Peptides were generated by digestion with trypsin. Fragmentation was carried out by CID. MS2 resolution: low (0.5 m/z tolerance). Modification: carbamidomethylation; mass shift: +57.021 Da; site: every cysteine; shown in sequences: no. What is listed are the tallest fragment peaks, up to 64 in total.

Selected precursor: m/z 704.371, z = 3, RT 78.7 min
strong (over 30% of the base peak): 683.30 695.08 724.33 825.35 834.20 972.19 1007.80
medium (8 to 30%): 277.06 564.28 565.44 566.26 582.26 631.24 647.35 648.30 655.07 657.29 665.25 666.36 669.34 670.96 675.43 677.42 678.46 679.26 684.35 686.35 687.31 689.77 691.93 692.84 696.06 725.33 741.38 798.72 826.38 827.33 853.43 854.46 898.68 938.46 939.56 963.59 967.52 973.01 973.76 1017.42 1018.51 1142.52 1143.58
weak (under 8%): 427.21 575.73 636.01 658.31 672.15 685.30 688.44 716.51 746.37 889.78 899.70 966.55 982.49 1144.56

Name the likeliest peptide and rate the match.
PAFEADDQSALIHLLLTEK
How sure: confident, 99%

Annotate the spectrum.
y6+ (716.51), y7+ (853.43), y8+ (966.55), y10++ (575.73), y12++ (683.30), y13++ (741.38), y14++ (798.72), y15++ (834.20), y16++ (898.68), y17++ (972.19), y18++ (1007.80), b6+ (631.24), b7+ (746.37), b11-H2O++ (564.28), y7+ isotope (854.46)

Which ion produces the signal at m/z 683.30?
mz=683.30; ion=y12++; description=the last 12 residues (QSALIHLLLTEK), charge 2+

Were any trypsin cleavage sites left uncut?
Missed cleavages: none.

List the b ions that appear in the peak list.
b6 and b7.